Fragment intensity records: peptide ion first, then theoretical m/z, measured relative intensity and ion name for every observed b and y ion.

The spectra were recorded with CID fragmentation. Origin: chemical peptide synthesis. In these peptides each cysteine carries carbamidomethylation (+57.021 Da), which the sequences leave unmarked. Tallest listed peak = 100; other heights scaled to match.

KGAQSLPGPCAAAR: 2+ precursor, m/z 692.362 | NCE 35
385.219,2 = b(4)
400.198,2 = y(8)^2
472.251,1 = b(5)
569.787,2 = b(12)^2
585.336,21 = b(6)
645.314,3 = y(6)
682.388,4 = b(7)
702.335,4 = y(7)
739.410,2 = b(8)
799.388,100 = y(8)
912.472,9 = y(9)
999.504,10 = y(10)
1127.563,2 = y(11)
1198.600,1 = y(12)
1209.604,2 = b(13)
1255.621,5 = y(13)

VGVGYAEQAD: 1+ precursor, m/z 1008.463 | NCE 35
462.183,2 = y(4)
476.250,4 = b(5)
533.220,7 = y(5)
547.287,11 = b(6)
676.330,21 = b(7)
696.284,6 = y(6)
753.305,17 = y(7)
804.389,65 = b(8)
852.373,15 = y(8)
875.426,100 = b(9)
909.395,4 = y(9)

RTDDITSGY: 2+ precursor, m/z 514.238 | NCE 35
182.081,47 = y(1)
239.103,51 = y(2)
326.135,59 = y(3)
351.674,4 = b(6)^2
373.183,2 = b(3)
423.701,9 = b(8)^2
427.182,55 = y(4)
488.210,6 = b(4)
540.266,3 = y(5)
601.294,70 = b(5)
655.293,1 = y(6)
702.342,93 = b(6)
789.374,83 = b(7)
846.395,100 = b(8)

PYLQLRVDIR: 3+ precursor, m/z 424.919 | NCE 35
175.119,3 = y(1)
261.123,13 = b(2)
288.203,100 = y(2)
374.207,3 = b(3)
386.245,6 = y(6)^2
403.230,1 = y(3)
450.275,5 = y(7)^2
493.277,91 = b(8)^2
502.298,3 = y(4)
506.817,40 = y(8)^2
588.348,54 = y(9)^2
615.350,1 = b(5)

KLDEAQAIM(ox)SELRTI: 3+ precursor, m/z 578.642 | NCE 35
233.150,11 = y(2)
343.179,3 = b(6)^2
357.213,2 = b(3)
359.708,5 = y(6)^2
378.698,16 = b(7)^2
389.251,20 = y(3)
433.226,36 = y(7)^2
435.240,19 = b(8)^2
486.256,5 = b(4)
489.768,10 = y(8)^2
502.335,52 = y(4)
508.758,32 = b(9)^2
525.287,8 = y(9)^2
552.274,9 = b(10)^2
557.293,28 = b(5)
589.316,3 = y(10)^2
616.795,35 = b(11)^2
624.834,2 = y(11)^2
631.377,10 = y(5)
673.337,16 = b(12)^2
685.352,14 = b(6)
689.356,3 = y(12)^2
718.409,39 = y(6)
746.869,3 = y(13)^2
751.388,100 = b(13)^2
756.389,50 = b(7)
801.911,73 = b(14)^2
803.411,13 = y(14)^2
865.445,46 = y(7)
869.473,30 = b(8)
1016.508,5 = b(9)
1049.566,1 = y(9)

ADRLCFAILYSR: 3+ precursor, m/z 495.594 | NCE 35
175.119,1 = y(1)
262.151,11 = y(2)
269.653,12 = y(4)^2
308.647,1 = b(5)^2
326.195,12 = y(5)^2
361.713,3 = y(6)^2
382.181,5 = b(6)^2
417.700,52 = b(7)^2
425.214,93 = y(3)
435.248,3 = y(7)^2
474.242,100 = b(8)^2
530.784,84 = b(9)^2
538.298,69 = y(4)
612.316,12 = b(10)^2
616.287,3 = b(5)
649.856,1 = y(10)^2
651.382,35 = y(5)
655.832,4 = b(11)^2
722.420,3 = y(6)
763.356,4 = b(6)
834.393,16 = b(7)
947.477,16 = b(8)

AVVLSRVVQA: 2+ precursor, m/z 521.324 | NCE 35
171.113,2 = b(2)
218.114,15 = y(2)
270.181,5 = b(3)
317.182,8 = y(3)
383.265,5 = b(4)
412.771,10 = b(8)^2
416.250,2 = y(4)
436.272,10 = y(8)^2
470.297,3 = b(5)
476.801,100 = b(9)^2
485.806,2 = y(9)^2
572.352,3 = y(5)
626.398,4 = b(6)
659.383,11 = y(6)
725.467,18 = b(7)
772.468,8 = y(7)
824.535,60 = b(8)
871.536,6 = y(8)

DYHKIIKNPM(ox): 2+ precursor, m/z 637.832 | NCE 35
263.106,62 = y(2)
279.098,2 = b(2)
377.149,24 = y(3)
416.156,48 = b(3)
430.257,8 = y(7)^2
449.761,2 = b(7)^2
498.787,84 = y(8)^2
505.244,45 = y(4)
506.782,12 = b(8)^2
544.251,52 = b(4)
555.309,10 = b(9)^2
580.318,71 = y(9)^2
618.328,76 = y(5)
657.336,59 = b(5)
731.412,100 = y(6)
770.420,49 = b(6)
859.507,69 = y(7)
898.515,19 = b(7)
996.566,10 = y(8)
1012.557,30 = b(8)
1109.610,1 = b(9)

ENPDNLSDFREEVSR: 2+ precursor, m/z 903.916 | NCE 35
361.219,5 = y(3)
461.741,22 = y(7)^2
490.262,5 = y(4)
562.770,3 = y(9)^2
570.215,1 = b(5)
619.305,6 = y(5)
659.289,1 = b(11)^2
676.334,100 = y(11)^2
683.299,2 = b(6)
733.847,3 = y(12)^2
770.332,1 = b(7)
773.344,6 = b(13)^2
775.406,2 = y(6)
782.374,20 = y(13)^2
839.395,38 = y(14)^2
885.358,11 = b(8)
922.474,32 = y(7)
1037.501,2 = y(8)
1124.533,2 = y(9)
1188.528,1 = b(10)
1317.571,3 = b(11)
1446.613,3 = b(12)
1632.714,2 = b(14)

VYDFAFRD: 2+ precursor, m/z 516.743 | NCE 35
263.139,28 = b(2)
290.146,7 = y(2)
378.166,25 = b(3)
385.677,9 = y(6)^2
437.214,28 = y(3)
450.224,29 = b(7)^2
467.209,4 = y(7)^2
508.251,46 = y(4)
525.234,3 = b(4)
596.271,12 = b(5)
655.320,26 = y(5)
743.340,5 = b(6)
770.347,100 = y(6)
899.441,3 = b(7)
933.410,6 = y(7)

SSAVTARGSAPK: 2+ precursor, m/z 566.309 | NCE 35
175.071,2 = b(2)
244.166,37 = y(2)
246.108,7 = b(3)
315.203,7 = y(3)
345.177,5 = b(4)
394.225,6 = y(8)^2
402.235,2 = y(4)
409.212,4 = b(9)^2
443.759,19 = y(9)^2
444.730,10 = b(10)^2
446.225,4 = b(5)
459.256,5 = y(5)
479.277,21 = y(10)^2
493.257,3 = b(11)^2
517.262,10 = b(6)
522.793,32 = y(11)^2
615.357,11 = y(6)
673.363,15 = b(7)
686.394,19 = y(7)
730.384,2 = b(8)
787.442,46 = y(8)
817.416,12 = b(9)
886.510,14 = y(9)
888.453,100 = b(10)
957.548,11 = y(10)
985.506,2 = b(11)

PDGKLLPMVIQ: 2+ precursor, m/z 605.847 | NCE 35
213.087,1 = b(2)
260.160,14 = y(2)
359.229,2 = y(3)
398.203,7 = b(4)
471.296,2 = y(8)^2
476.270,10 = b(9)^2
490.269,3 = y(4)
499.807,2 = y(9)^2
511.287,9 = b(5)
532.812,47 = b(10)^2
557.320,10 = y(10)^2
587.322,100 = y(5)
624.372,72 = b(6)
700.406,7 = y(6)
721.424,3 = b(7)
813.490,3 = y(7)
852.465,7 = b(8)
951.533,35 = b(9)
998.607,2 = y(9)
1064.617,42 = b(10)
1113.634,1 = y(10)

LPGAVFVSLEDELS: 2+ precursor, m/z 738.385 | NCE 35
219.134,2 = y(2)
438.271,13 = b(5)
463.203,4 = y(4)
585.340,8 = b(6)
592.246,8 = y(5)
684.408,54 = b(7)
705.330,4 = y(6)
771.440,4 = b(8)
792.362,21 = y(7)
884.524,13 = b(9)
891.431,4 = y(8)
1013.567,23 = b(10)
1038.499,8 = y(9)
1128.594,8 = b(11)
1257.636,100 = b(12)